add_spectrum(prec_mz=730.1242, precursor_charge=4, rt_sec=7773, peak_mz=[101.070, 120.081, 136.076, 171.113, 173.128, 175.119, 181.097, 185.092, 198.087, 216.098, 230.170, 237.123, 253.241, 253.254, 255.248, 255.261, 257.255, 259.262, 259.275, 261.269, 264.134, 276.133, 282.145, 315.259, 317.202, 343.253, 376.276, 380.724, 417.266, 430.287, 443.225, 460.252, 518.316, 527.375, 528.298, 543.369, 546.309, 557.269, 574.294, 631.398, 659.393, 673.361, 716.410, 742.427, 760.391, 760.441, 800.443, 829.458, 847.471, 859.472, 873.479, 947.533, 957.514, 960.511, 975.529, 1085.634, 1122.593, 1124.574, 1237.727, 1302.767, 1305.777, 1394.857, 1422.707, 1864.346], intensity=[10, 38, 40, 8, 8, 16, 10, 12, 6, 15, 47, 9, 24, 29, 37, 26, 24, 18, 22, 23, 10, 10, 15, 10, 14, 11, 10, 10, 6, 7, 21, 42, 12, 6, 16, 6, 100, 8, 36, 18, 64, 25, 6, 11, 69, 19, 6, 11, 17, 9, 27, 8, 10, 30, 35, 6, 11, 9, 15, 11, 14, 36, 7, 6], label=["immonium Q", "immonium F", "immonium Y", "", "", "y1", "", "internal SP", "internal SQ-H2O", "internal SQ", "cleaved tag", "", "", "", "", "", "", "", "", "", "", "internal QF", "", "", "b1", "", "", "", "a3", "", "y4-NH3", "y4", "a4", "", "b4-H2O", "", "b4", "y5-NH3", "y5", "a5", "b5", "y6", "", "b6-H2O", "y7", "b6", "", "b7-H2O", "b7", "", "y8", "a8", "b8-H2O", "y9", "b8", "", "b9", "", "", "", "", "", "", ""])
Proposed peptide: (tmt)-SGATITSQFQSASPTTYSLSVNPSTR [0.99]
Modified residues: a TMT 6/10/11-plex tag on the N-terminus
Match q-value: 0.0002
Neutral mass: 2916.468 Da

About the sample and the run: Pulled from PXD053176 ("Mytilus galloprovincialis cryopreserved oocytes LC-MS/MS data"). The sample comes from Mytilus galloprovincialis. The sample: material: oocytes; multiplexed conditions: seawater control, DMSO 1.5 M, ethylene glycol 1.5 M, each cryoprotectant with flash freezing or monitored slow freezing; fraction: 6. The protease here was trypsin. Instrument = LTQ Orbitrap Elite.